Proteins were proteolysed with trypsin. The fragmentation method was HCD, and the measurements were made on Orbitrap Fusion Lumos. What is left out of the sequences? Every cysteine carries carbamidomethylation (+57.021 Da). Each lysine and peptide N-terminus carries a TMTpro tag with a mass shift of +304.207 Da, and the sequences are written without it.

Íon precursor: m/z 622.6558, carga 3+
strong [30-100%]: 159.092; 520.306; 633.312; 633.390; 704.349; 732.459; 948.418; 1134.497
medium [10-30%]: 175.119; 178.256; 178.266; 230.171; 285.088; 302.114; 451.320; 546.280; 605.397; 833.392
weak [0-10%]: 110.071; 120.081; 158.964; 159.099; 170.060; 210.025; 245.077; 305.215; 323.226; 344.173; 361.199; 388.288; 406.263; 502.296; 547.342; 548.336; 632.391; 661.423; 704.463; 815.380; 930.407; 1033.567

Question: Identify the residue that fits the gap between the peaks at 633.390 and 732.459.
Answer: Gap 99.069: valine (V), residue mass 99.068.

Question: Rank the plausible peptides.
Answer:
- TNLVWDEASGQWR (confident, 99%)

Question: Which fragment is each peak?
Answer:
* 175.119 = y1
* 361.199 = y2
* 546.280 = y4
* 633.312 = y5
* 704.349 = y6
* 833.392 = y7
* 948.418 = y8
* 1134.497 = y9
* 406.263 = b1
* 520.306 = b2
* 633.390 = b3
* 732.459 = b4
* 1033.567 = b6
* 344.173 = y2-NH3
* 815.380 = y7-H2O
* 930.407 = y8-H2O
* 502.296 = b2-H2O
* 605.397 = a3
* 704.463 = a4
* 245.077 = internal DE
* 302.114 = internal WD
* 159.092 = imm. W
* 305.215 = cleaved tag

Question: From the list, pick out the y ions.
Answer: y1, y2, y4, y5, y6, y7, y8 and y9.

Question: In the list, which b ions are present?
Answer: b1, b2, b3, b4 and b6.